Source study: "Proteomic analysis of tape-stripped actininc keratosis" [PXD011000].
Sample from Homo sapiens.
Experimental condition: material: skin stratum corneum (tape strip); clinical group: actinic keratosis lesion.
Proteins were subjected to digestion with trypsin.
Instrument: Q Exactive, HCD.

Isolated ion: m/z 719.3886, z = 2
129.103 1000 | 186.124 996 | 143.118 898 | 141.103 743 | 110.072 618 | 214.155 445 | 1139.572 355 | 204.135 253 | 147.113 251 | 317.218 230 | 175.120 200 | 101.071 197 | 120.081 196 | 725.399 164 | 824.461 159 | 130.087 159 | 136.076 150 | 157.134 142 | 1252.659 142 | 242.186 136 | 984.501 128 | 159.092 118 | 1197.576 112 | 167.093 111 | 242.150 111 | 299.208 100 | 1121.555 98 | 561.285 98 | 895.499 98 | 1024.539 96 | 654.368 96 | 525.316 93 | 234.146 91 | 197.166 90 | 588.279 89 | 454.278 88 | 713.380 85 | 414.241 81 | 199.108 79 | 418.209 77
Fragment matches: 147.113 y1 +K, 204.135 y2 +G, 317.218 y3 +L, 454.278 y4 +H, 525.316 y5 +A, 725.399 y7 +AE, 824.461 y8 +V, 895.499 y9 +A, 1024.539 y10 +E, 1139.572 y11 +D, 1252.659 y12 +L, 186.124 b1 +[Carbamidomethyl]-K, 299.208 b2 +L, 414.241 b3 +D, 713.380 b6 +EAV, 984.501 b9 +AEA, 1121.555 b10 +H, 561.285 b10++, 129.103 y1-H2O, 130.087 y1-NH3, 242.150 int. AVA, 110.072 H immonium
Possible identities:
* [Carbamidomethyl]-KLDEAVAEAHLGK	80%
* K[Carbamidomethyl]LDEAVAEAHLGK	10%
From protein: Adenosylhomocysteinase (AHCY, P23526); Position in protein: 389-401; Protein's organism: Homo sapiens; Observed mass: 1436.763 Da